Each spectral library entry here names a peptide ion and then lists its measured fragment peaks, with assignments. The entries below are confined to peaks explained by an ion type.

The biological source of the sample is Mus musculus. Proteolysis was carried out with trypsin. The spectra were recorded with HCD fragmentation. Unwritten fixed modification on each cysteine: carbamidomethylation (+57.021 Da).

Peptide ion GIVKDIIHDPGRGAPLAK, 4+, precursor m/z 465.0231
peak_mz 101.108; i 3; annotation K immonium
peak_mz 110.072; i 56; annotation H immonium
peak_mz 129.102; i 100; annotation y1-H2O
peak_mz 130.086; i 40; annotation y1-NH3
peak_mz 143.118; i 96; annotation a2
peak_mz 147.113; i 38; annotation y1
peak_mz 171.113; i 20; annotation b2
peak_mz 183.149; i 4; annotation int. PL-CO
peak_mz 200.139; i 5; annotation y2-H2O
peak_mz 201.124; i 12; annotation y2-NH3
peak_mz 211.144; i 4; annotation int. PL
peak_mz 218.150; i 19; annotation y2
peak_mz 226.119; i 6; annotation int. GAP
peak_mz 228.171; i 10; annotation int. VK
peak_mz 229.118; i 6; annotation int. DI
peak_mz 244.129; i 7; annotation int. KD
peak_mz 251.150; i 6; annotation int. IH
peak_mz 253.093; i 39; annotation int. HD
peak_mz 270.181; i 4; annotation b3
peak_mz 343.196; i 7; annotation int. VKD
peak_mz 357.213; i 6; annotation int. KDI
peak_mz 366.177; i 7; annotation int. IHD
peak_mz 373.540; i 4; annotation y11(3+)
peak_mz 428.286; i 9; annotation y4
peak_mz 433.764; i 46; annotation y9(2+)
peak_mz 439.241; i 11; annotation int. PGRGA
peak_mz 456.283; i 4; annotation int. IVKD
peak_mz 470.298; i 6; annotation int. KDII
peak_mz 477.269; i 8; annotation b14(3+)
peak_mz 479.261; i 4; annotation int. DIIH
peak_mz 495.295; i 3; annotation b5-H2O
peak_mz 496.283; i 5; annotation b9(2+)
peak_mz 513.304; i 13; annotation b5
peak_mz 536.295; i 5; annotation b10-NH3(2+)
peak_mz 559.807; i 10; annotation y11(2+)
peak_mz 598.392; i 3; annotation a6
peak_mz 616.348; i 5; annotation y12(2+)
peak_mz 626.387; i 12; annotation b6
peak_mz 715.399; i 7; annotation b14(2+)
peak_mz 730.405; i 5; annotation y14(2+)
peak_mz 866.521; i 31; annotation y9
peak_mz 981.549; i 5; annotation y10
Confidence in the match: firm